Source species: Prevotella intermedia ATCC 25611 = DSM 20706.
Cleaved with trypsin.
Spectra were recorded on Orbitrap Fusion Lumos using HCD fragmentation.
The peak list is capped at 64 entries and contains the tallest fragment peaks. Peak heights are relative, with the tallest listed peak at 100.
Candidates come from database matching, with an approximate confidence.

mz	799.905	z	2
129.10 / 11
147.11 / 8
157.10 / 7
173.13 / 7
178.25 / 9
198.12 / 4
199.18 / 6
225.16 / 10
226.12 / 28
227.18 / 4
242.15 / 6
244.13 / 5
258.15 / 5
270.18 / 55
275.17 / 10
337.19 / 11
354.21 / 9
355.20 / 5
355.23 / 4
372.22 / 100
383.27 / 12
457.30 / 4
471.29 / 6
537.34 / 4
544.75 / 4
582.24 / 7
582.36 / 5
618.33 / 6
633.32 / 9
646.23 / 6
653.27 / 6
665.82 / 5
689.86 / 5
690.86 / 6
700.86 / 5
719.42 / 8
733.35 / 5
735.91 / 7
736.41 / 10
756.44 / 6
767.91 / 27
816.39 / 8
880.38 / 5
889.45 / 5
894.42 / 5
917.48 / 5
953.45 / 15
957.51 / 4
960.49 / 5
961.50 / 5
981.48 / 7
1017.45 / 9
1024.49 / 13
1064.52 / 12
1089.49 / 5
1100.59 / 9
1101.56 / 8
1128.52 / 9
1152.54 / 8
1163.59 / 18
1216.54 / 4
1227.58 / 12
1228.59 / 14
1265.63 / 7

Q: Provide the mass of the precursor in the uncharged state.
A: Mass (neutral) 1597.795 Da, computed as (m/z − 1.00728) × 2.

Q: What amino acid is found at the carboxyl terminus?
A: Lysine [K].

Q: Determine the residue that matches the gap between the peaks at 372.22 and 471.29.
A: Delta = 99.07; match: valine (V) (residue mass 99.07).

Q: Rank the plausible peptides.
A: GVILQAHM[Oxidation]DM[Oxidation]VPQK
Assignment confidence: 99%
Runners-up: none

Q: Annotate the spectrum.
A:
ion	m/z
a(2)	129.10
y(1)	147.11
b(2)	157.10
int. PQ-CO	198.12
int. IL-CO	199.18
int. PQ	226.12
int. IL	227.18
int. LQ	242.15
y(2)-NH3	258.15
b(3)	270.18
y(2)	275.17
y(3)-H2O	354.21
y(3)-NH3	355.20
int. ILQ	355.23
y(3)	372.22
b(4)	383.27
y(4)	471.29
y(9)++	544.75
b(6)	582.36
y(5)	618.33
b(7)	719.42
y(6)	733.35
p-CH4SO++	767.91
y(7)-CH4SO	816.39
y(7)	880.38
b(9)-CH4SO	917.48
y(8)-CH4SO	953.45
b(9)	981.48
y(8)	1017.45
y(9)-CH4SO	1024.49
b(10)-CH4SO	1064.52
b(10)	1128.52
y(10)-CH4SO	1152.54
b(11)-CH4SO	1163.59
y(10)	1216.54
b(11)	1227.58
b(11) iso1	1228.59
y(11)-CH4SO	1265.63

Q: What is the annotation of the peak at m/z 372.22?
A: m/z 372.22, ion y(3), the last 3 residues (PQK), charge 1+.

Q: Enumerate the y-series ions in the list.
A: y1, y2, y3, y4, y5, y6, y7, y8, y9 and y10.

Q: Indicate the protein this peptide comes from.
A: Cytosol non-specific dipeptidase (CTM62_07765, A0A2D3L7S6), residues 70 to 83 (not unique: other genes encoding it, 13).

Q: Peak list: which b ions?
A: b2, b3, b4, b6, b7, b9, b10 and b11.